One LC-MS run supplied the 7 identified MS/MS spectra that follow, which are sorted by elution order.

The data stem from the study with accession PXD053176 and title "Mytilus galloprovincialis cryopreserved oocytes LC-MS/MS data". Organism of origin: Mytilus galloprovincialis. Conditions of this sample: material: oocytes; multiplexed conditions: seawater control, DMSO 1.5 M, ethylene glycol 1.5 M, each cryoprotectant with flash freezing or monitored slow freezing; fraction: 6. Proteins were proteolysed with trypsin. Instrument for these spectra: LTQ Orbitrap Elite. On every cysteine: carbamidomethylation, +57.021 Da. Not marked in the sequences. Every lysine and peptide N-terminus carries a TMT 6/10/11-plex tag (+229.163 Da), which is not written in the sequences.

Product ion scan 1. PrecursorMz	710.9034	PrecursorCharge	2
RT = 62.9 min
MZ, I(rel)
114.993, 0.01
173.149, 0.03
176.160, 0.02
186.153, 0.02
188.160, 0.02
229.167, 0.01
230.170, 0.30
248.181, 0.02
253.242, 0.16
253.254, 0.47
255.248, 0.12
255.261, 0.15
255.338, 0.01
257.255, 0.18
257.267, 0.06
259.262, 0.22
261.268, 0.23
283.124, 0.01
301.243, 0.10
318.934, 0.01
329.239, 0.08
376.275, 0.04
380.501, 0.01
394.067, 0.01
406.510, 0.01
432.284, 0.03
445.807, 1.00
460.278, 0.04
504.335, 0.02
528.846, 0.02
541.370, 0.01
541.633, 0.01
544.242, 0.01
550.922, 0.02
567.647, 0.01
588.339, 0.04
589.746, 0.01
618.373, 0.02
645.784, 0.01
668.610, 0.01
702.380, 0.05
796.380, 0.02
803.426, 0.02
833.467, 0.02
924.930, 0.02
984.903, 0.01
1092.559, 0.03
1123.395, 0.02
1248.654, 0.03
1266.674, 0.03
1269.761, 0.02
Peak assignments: 376.275 [y(1)], 504.335 [y(2)], 618.373 [y(3)], 833.467 [y(5)], 1092.559 [y(7)], 329.239 [b(1)], 460.278 [b(2)], 588.339 [b(3)], 702.380 [b(4)], 803.426 [b(5)], 301.243 [a(1)], 432.284 [a(2)], 230.170 [tag ion]
Candidate: VMQNTNQK, 90%

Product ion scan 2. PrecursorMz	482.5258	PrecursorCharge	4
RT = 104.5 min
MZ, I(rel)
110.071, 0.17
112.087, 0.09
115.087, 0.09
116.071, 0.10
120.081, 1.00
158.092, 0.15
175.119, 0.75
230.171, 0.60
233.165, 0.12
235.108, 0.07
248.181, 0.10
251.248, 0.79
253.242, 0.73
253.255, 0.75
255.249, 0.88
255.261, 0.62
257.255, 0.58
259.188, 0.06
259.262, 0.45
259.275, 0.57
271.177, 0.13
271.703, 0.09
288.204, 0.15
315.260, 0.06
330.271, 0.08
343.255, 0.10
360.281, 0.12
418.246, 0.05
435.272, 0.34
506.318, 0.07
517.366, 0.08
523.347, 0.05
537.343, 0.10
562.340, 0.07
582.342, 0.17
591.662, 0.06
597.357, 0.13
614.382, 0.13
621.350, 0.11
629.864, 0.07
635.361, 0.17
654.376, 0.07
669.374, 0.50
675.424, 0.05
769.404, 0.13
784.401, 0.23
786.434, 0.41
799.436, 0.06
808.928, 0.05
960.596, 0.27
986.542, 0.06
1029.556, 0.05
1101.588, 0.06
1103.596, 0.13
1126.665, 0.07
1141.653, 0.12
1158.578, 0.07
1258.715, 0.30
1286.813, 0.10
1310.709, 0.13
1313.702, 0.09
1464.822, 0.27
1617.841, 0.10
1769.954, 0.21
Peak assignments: 175.119 [y(1)], 288.204 [y(2)], 435.272 [y(3)], 582.342 [y(4)], 669.374 [y(5)], 784.401 [y(6)], 1141.653 [y(7)], 1313.702 [y(9)], 343.255 [b(1)], 614.382 [b(3)], 786.434 [b(5)], 1258.715 [b(7)], 629.864 [b(7)++], 158.092 [y(1)-NH3], 271.177 [y(2)-NH3], 418.246 [y(3)-NH3], 597.357 [b(3)-NH3], 654.376 [b(4)-NH3], 769.404 [b(5)-NH3], 1126.665 [b(6)-NH3], 621.350 [b(7)-NH3++], 315.260 [a(1)], 112.087 [imm R-NH3], 120.081 [imm F], 230.171 [tag ion]
Candidate: LRDGDKDSFFLR, 99%

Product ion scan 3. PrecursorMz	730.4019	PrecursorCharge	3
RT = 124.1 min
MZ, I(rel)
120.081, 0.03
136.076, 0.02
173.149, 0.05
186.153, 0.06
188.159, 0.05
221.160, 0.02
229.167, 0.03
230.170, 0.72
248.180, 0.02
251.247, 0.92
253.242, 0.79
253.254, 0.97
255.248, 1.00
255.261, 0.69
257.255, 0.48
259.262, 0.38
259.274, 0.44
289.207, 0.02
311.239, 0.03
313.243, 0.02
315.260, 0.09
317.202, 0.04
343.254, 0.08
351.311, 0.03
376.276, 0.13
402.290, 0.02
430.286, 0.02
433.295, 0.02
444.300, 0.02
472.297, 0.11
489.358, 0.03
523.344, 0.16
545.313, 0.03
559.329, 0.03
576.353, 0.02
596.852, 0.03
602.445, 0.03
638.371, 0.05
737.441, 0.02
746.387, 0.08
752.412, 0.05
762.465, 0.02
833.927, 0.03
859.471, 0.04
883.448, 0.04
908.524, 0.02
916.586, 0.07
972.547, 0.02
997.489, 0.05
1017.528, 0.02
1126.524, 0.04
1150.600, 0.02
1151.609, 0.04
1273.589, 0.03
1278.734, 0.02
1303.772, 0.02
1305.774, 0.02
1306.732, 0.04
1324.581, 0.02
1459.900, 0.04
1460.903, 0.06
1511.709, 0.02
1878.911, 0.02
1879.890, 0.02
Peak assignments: 376.276 [y(1)], 523.344 [y(2)], 638.371 [y(3)], 752.412 [y(4)], 883.448 [y(5)], 997.489 [y(6)], 343.254 [b(1)], 472.297 [b(2)], 559.329 [b(3)], 916.586 [b(4)], 596.852 [b(6)++], 1306.732 [b(7)], 833.927 [b(10)++], 315.260 [a(1)], 444.300 [a(2)], 120.081 [imm F], 230.170 [tag ion]
Candidate: IESKFENMNDFK, 90%

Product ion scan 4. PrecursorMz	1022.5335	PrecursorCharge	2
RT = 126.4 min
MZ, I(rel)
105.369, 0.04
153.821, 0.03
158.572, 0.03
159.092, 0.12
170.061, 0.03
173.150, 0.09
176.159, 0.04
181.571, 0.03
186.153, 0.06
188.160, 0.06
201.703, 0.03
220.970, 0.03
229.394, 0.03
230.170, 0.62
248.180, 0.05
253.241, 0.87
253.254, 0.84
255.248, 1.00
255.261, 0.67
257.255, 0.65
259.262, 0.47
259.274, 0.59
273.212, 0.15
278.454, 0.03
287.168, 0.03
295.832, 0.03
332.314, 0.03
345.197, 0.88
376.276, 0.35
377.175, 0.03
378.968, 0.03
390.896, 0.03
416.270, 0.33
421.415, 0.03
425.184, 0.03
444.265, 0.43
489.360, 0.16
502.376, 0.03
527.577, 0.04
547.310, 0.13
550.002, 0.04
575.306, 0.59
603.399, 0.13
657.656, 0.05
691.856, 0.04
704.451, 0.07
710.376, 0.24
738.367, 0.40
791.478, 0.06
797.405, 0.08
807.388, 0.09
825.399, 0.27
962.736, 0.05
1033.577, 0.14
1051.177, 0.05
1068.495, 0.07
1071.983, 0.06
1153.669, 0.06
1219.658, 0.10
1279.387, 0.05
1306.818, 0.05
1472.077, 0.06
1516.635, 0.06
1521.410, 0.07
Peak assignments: 376.276 [y(1)], 489.360 [y(2)], 603.399 [y(3)], 704.451 [y(4)], 791.478 [y(5)], 1033.577 [y(8)], 1219.658 [y(9)], 345.197 [b(1)], 444.265 [b(2)], 575.306 [b(3)], 738.367 [b(4)], 825.399 [b(5)], 1068.495 [b(7)], 807.388 [b(5)-H2O], 416.270 [a(2)], 547.310 [a(3)], 710.376 [a(4)], 797.405 [a(5)], 159.092 [imm W], 230.170 [tag ion]
Candidate: DVMYSWGGQSTNIK, 99%

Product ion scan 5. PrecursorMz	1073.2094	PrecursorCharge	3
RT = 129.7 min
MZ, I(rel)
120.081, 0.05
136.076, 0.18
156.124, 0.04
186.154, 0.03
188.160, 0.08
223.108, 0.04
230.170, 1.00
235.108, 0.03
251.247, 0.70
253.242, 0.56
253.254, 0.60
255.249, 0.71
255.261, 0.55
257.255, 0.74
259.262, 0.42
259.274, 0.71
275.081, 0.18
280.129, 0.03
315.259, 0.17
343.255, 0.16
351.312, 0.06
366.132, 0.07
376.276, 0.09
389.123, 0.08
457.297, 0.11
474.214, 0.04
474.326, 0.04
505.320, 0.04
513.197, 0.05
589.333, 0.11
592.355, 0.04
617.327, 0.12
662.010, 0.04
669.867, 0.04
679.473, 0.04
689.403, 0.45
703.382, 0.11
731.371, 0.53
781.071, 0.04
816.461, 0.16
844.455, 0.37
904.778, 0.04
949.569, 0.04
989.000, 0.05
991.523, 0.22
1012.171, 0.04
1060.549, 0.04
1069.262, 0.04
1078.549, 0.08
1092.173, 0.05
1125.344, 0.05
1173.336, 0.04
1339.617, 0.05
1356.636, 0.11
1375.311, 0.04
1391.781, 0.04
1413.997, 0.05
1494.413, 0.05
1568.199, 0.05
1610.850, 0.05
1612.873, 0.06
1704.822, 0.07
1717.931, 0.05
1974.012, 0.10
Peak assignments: 376.276 [y(1)], 505.320 [y(2)], 592.355 [y(3)], 689.403 [y(4)], 1391.781 [y(10)], 989.000 [y(15)++], 343.255 [b(1)], 457.297 [b(2)], 617.327 [b(3)], 731.371 [b(4)], 844.455 [b(5)], 991.523 [b(6)], 1078.549 [b(7)], 1356.636 [b(9)], 1060.549 [b(7)-H2O], 1339.617 [b(9)-NH3], 315.259 [a(1)], 589.333 [a(3)], 816.461 [a(5)], 366.132 [int(SYD)], 389.123 [int(NCN)], 513.197 [int(FSYD)], 120.081 [imm F], 136.076 [imm Y], 230.170 [tag ion]
Candidate: INCNIFSYDYSGYGGSSGKPSEK, 99%

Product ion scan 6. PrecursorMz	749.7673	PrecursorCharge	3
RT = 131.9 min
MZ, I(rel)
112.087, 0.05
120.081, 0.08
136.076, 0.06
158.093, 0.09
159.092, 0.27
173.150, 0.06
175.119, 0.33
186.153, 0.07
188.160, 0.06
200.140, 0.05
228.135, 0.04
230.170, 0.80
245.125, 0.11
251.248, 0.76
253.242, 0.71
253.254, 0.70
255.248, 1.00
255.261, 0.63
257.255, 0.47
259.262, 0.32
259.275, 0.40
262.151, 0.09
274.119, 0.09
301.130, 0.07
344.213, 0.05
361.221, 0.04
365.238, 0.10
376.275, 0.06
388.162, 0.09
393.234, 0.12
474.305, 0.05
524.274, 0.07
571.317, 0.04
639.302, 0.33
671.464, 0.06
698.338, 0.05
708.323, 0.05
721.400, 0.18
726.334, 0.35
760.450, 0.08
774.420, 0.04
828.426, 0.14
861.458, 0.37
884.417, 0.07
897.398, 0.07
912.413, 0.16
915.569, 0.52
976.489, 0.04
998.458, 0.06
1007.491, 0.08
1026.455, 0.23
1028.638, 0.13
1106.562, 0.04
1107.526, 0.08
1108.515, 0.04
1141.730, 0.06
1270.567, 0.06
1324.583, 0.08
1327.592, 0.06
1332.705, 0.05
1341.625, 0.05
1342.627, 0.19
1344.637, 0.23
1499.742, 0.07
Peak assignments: 175.119 [y(1)], 721.400 [y(7)], 1007.491 [y(10)], 1106.562 [y(11)], 344.213 [b(1)], 915.569 [b(4)], 1028.638 [b(5)], 1141.730 [b(6)], 158.093 [y(1)-NH3], 112.087 [imm R-NH3], 120.081 [imm F], 230.170 [tag ion]
Candidate: NKVDLIVGNDGAFSAIR, 90%
Probably mixed in: YMDSWNLVSR (2+), giving 262.151 [y(2)], 361.221 [y(3)], 474.305 [y(4)], 524.274 [b(2)], 639.302 [b(3)], 726.334 [b(4)], 774.420 [y(6)], 861.458 [y(7)], 912.413 [b(5)], 976.489 [y(8)], 1026.455 [b(6)], 1107.526 [y(9)]

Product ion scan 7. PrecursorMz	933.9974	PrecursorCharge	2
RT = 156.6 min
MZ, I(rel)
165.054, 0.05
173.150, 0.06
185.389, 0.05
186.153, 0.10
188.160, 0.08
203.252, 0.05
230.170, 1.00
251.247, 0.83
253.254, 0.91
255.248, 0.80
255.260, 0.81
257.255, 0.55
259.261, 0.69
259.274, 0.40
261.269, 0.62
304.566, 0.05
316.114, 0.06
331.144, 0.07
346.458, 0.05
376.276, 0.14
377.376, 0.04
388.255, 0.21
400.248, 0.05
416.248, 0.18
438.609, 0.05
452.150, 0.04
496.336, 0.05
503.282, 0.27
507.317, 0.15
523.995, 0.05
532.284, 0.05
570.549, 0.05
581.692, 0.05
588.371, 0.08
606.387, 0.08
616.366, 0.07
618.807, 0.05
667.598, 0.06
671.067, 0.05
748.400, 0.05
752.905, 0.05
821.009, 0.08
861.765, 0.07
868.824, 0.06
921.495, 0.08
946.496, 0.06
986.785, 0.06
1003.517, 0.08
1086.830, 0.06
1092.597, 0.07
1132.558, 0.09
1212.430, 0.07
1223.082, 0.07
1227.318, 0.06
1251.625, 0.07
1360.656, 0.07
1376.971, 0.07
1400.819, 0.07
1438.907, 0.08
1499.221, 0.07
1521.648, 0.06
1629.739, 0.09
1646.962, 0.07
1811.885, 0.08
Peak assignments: 376.276 [y(1)], 507.317 [y(2)], 606.387 [y(3)], 921.495 [y(6)], 1251.625 [y(9)], 416.248 [b(1)], 503.282 [b(2)], 616.366 [b(3)], 946.496 [b(6)], 1003.517 [b(7)], 1132.558 [b(8)], 1360.656 [b(10)], 388.255 [a(1)], 588.371 [a(3)], 230.170 [tag ion]
Candidate: WSICGLGEEVMK, 99%